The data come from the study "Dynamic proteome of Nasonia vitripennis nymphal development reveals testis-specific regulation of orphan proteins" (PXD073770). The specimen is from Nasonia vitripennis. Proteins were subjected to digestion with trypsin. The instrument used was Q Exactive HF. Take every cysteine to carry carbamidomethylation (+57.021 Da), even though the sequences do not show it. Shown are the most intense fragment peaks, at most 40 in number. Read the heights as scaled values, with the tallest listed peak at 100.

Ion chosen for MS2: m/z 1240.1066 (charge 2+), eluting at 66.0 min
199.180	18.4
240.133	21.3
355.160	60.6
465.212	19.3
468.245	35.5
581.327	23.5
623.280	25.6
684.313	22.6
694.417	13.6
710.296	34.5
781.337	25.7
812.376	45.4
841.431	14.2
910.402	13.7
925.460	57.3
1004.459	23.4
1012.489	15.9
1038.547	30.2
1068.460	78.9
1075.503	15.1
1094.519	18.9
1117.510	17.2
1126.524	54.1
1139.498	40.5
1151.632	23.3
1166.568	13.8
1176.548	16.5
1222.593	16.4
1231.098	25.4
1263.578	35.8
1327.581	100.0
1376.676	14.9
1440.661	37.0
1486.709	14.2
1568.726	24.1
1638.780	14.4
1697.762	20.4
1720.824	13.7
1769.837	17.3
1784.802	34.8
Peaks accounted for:
841.431 b8
1231.098 prec-H2O 2+
1486.709 b14
1638.780 y14
1769.837 y15
Potential peptides:
1. GTTISLHMKDEASDFLEQDTIK - 60%